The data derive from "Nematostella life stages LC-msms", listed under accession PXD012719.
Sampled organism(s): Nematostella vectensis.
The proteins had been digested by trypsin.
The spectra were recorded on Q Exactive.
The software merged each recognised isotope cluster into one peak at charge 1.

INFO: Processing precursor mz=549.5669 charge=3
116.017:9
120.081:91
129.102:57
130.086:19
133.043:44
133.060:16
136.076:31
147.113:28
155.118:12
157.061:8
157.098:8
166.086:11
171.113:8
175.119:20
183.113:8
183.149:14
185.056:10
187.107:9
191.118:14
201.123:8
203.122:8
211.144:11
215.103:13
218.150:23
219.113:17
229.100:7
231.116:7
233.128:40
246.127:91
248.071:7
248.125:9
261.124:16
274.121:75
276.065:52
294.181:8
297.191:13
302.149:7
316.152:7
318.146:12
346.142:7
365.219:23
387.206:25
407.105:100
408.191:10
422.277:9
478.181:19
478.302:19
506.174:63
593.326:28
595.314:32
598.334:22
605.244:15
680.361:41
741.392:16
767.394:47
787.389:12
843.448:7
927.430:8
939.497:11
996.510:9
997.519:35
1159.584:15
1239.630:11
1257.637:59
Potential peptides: {"C(cam)DMVVDC(cam)SSDLFAK": "99%"}
Theoretical neutral mass: 1645.6786 Da
Mass error: +0.2 ppm
Matched intensity: 52%
Organism: Nematostella vectensis
Annotated peaks:
407.105 → b3
120.081 → immonium F
506.174 → b4
129.102 → y1-18
276.065 → b2
767.394 → y7
133.043 → a1
680.361 → y6
593.326 → y5
147.113 → y1
218.150 → y2
365.219 → y3
478.181 → a4
130.086 → y1-17
478.302 → y4
219.113 → internal FA
605.244 → b5
191.118 → internal FA-28
215.103 → internal VD
187.107 → internal VD-28
183.113 → y3^2+
201.123 → y2-17
203.122 → internal MV-28
927.430 → y8
231.116 → internal MV
248.071 → a2
316.152 → internal SDL
346.142 → internal DMV